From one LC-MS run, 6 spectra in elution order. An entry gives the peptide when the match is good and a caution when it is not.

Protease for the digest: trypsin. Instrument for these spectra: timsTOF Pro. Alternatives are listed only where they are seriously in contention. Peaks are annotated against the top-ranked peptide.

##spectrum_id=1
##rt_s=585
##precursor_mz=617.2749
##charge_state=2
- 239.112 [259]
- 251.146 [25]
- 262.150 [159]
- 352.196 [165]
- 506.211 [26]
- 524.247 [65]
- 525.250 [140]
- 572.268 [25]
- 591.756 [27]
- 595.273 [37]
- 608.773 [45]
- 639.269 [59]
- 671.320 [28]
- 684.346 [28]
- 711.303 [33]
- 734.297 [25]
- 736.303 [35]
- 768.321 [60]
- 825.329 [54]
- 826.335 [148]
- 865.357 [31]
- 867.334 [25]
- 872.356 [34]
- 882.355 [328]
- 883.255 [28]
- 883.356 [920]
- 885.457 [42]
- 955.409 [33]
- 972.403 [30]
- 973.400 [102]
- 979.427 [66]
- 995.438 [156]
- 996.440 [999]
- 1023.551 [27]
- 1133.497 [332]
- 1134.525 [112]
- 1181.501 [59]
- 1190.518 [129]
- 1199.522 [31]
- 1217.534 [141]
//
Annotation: 262.150: y2, 524.247: y4, 639.269: y5, 768.321: y6, 825.329: y7, 882.355: y8, 995.438: y9, 239.112: b2, 352.196: b3, 595.273: b6, 972.403: b9
Top candidate: THLGGEDFDSR [99%]
Observed mass: 1232.535 Da

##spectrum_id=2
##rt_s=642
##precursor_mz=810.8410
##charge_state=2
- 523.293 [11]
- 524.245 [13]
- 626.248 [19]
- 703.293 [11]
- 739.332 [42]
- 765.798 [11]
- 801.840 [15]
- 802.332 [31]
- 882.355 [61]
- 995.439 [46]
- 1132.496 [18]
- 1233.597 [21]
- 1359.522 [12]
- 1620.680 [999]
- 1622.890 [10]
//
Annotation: 524.245: y4, 882.355: y8, 995.439: y9, 1132.496: y10, 703.293: y13++, 626.248: b6, 739.332: b7, 1359.522: b13, 801.840: precursor-H2O++, 802.332: precursor-NH3++, 1620.680: precursor
Top candidate: TNGDTHLGGEDFDSR [90%]
Observed mass: 1619.667 Da

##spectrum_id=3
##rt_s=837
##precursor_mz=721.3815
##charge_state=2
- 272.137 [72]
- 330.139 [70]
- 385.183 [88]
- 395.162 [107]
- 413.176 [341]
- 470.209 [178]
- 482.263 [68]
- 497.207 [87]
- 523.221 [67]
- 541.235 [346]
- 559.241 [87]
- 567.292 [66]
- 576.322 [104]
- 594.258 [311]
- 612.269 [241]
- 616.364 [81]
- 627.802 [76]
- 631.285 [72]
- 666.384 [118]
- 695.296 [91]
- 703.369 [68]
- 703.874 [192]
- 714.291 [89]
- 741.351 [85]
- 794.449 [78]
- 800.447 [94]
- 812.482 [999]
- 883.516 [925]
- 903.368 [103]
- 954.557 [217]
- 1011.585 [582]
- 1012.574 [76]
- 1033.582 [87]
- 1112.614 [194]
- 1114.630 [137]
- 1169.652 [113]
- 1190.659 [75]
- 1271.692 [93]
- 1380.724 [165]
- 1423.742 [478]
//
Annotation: 616.364: y6, 812.482: y8, 883.516: y9, 954.557: y10, 1011.585: y11, 1112.614: y12, 1169.652: y13, 330.139: b5, 559.241: b8, 576.322: y13-H2O++, 413.176: b6-H2O, 541.235: b8-H2O, 612.269: b9-H2O
Top candidate: GGGTGTGAAPVVAEVAK [90%]
Observed mass: 1440.748 Da

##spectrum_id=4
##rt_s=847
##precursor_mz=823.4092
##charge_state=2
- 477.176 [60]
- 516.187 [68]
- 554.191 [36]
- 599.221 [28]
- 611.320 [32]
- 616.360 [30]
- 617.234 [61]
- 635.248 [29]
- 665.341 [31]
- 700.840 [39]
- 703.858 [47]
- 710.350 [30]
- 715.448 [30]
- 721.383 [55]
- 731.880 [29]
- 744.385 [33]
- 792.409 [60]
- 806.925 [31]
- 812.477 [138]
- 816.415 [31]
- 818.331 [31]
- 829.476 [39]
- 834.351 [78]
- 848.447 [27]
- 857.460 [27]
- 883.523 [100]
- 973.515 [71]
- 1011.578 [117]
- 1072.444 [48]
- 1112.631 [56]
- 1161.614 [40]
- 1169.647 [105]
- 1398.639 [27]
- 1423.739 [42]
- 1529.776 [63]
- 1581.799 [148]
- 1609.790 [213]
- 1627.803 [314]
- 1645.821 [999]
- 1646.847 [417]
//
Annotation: 616.360: y6, 715.448: y7, 812.477: y8, 883.523: y9, 1011.578: y11, 1112.631: y12, 1169.647: y13, 721.383: y17++, 477.176: b6, 635.248: b8, 834.351: b11, 1423.739: y17-H2O, 516.187: b7-H2O, 617.234: b8-H2O, 1645.821: precursor
Top candidate: GM(+15.99)GGGTGTGAAPVVAEVAK [90%]
Observed mass: 1644.804 Da

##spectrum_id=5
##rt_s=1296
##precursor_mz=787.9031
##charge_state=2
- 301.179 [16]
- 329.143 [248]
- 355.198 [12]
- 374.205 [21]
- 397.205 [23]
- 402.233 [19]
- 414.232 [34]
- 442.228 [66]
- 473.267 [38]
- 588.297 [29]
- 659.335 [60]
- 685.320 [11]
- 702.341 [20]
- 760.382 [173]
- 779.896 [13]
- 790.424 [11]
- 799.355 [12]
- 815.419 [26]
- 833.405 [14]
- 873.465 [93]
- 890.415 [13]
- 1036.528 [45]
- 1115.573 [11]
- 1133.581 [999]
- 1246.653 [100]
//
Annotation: 402.233: y4, 473.267: y5, 588.297: y6, 659.335: y7, 760.382: y8, 873.465: y9, 1036.528: y10, 1133.581: y11, 1246.653: y12, 329.143: b3, 442.228: b4, 702.341: b6, 815.419: b7, 1115.573: y11-H2O, 685.320: b6-NH3, 414.232: a4, 374.205: LPY internal
Top candidate: DVNLPYITADATGPK [99%]
Observed mass: 1573.792 Da

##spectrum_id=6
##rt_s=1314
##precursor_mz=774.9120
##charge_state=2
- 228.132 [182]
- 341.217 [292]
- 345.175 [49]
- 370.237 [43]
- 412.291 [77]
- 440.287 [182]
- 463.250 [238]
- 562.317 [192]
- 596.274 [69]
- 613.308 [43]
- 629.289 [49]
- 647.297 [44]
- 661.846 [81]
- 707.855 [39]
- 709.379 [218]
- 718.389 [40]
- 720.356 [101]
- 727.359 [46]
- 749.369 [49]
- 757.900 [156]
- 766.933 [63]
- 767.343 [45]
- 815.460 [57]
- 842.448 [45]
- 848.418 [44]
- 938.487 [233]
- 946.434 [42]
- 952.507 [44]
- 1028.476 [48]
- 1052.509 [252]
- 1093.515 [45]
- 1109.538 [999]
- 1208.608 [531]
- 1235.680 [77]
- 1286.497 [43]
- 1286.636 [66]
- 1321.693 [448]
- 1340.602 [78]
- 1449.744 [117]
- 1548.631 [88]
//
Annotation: 463.250: y4, 562.317: y5, 709.379: y6, 1052.509: y9, 1109.538: y10, 1208.608: y11, 341.217: b3, 440.287: b4, 727.359: b7, 345.175: y3-NH3, 412.291: a4, 228.132: QV internal
Top candidate: IQVVGDDLFVTNTK [75%]; alternatively something else [25%]
Observed mass: 1547.809 Da